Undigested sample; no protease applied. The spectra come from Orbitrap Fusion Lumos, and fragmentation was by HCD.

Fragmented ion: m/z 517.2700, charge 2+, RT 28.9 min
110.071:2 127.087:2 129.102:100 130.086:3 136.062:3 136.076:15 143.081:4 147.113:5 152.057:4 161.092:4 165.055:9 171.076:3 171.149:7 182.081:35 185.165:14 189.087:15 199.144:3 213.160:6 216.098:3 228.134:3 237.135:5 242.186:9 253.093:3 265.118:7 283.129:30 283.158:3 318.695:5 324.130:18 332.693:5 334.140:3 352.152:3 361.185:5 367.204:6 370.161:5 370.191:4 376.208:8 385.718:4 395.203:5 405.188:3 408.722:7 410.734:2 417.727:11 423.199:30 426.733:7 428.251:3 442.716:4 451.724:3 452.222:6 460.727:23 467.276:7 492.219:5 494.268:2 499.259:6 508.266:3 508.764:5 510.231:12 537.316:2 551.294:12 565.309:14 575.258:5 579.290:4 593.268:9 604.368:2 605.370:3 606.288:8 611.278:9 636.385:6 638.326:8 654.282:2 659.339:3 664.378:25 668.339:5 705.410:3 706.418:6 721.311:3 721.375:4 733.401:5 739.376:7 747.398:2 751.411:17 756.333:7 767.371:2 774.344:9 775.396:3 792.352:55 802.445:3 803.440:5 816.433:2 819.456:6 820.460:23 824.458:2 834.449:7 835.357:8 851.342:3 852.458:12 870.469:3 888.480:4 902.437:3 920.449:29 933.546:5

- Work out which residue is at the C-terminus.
  It is tyrosine (Y).

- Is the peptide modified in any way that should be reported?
  No.

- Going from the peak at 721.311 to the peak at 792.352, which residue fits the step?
  The step is 71.041; alanine (A) has residue mass 71.037 and matches it.

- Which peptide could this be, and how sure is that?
  IKADHVSTY
Confidence: 0.99

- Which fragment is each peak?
    792.352 y7
  182.081 y1
  283.129 y2
  423.199 int ADHV
  920.449 y8
  664.378 b6
  460.727 y8^2+
  324.130 int ADH
  751.411 b7
  136.076 imm(Y)
  189.087 int ST
  565.309 b5
  852.458 b8
  417.727 b8-H2O^2+
  774.344 y7-H2O
  242.186 b2
  376.208 b7^2+
  606.288 y5
  426.733 b8^2+
  834.449 b8-H2O
  265.118 y2-H2O
  452.222 int KADH
  367.204 b7-H2O^2+
  636.385 a6
  332.693 b6^2+
  237.135 int HV
  370.161 y3
  733.401 b7-H2O
  161.092 int ST-CO
  508.266 p-H2O^2+
  352.152 y3-H2O
  902.437 y8-H2O
  451.724 y8-H2O^2+
  721.311 y6
  428.251 b4
  283.158 b5^2+
  171.076 int ST-H2O
  253.093 int DH
  110.071 imm(H)
  537.316 a5
  824.458 a8

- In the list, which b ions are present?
  b2, b4, b5, b6, b7 and b8.

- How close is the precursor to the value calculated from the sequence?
  The calculated m/z equals 517.2693; accordingly, the error equals +1.4 ppm.

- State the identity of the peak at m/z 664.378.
  m/z 664.378 is assigned as b6, that is, the first 6 residues (IKADHV), charge 1+.